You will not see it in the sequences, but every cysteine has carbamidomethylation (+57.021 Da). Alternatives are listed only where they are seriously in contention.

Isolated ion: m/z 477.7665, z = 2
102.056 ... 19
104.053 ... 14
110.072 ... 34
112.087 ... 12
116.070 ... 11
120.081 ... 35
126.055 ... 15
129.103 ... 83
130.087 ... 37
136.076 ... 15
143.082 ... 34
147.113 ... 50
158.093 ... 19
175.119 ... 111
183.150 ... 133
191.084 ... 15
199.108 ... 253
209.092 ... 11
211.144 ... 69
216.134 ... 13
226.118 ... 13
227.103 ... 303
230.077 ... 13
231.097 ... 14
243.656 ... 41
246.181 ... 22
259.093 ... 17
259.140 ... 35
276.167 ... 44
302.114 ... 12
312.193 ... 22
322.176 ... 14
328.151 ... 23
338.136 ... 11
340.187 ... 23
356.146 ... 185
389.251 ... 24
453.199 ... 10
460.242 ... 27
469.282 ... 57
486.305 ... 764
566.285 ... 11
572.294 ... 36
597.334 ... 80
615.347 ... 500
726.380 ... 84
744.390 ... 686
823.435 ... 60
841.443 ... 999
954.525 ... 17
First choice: LPEEPITR, high, 99%
Modified residues: none
Formula: C42H71N11O14
Share of listed intensity explained: 90%
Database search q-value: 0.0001
Organism: Homo sapiens
Stretches of unproven order: none
Peak annotations: 102.056 = imm(E) | 112.087 = imm(R-17) | 158.093 = y1-17 | 175.119 = y1 | 183.150 = a2 | 199.108 = int PE-28 | 209.092 = int PE-18 | 211.144 = b2 | 227.103 = int PE | 231.097 = int EE-28 | 243.656 = y4^2 | 259.093 = int EE | 259.140 = y2-17 | 276.167 = y2 | 312.193 = a3 | 322.176 = b3-18 | 338.136 = int PEE-18 | 340.187 = b3 | 356.146 = int PEE | 389.251 = y3 | 453.199 = int PEEP | 469.282 = y4-17 | 486.305 = y4 | 566.285 = b5 | 597.334 = y5-18 | 615.347 = y5 | 726.380 = y6-18 | 744.390 = y6 | 823.435 = y7-18 | 841.443 = y7 | 954.525 = precursor

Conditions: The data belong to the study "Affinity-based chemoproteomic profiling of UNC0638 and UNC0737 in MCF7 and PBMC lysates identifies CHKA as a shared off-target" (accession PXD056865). The analysed material came from Homo sapiens. Experimental condition: strain: MCF7; material: whole cell lysate; extract: affinity pull-down on immobilised UNC0965 (biotinylated UNC0638). Proteolysis: trypsin. Run on Q Exactive. Peaks come from MaxQuant's processed lists, in which most multiply charged fragments are given as 1+.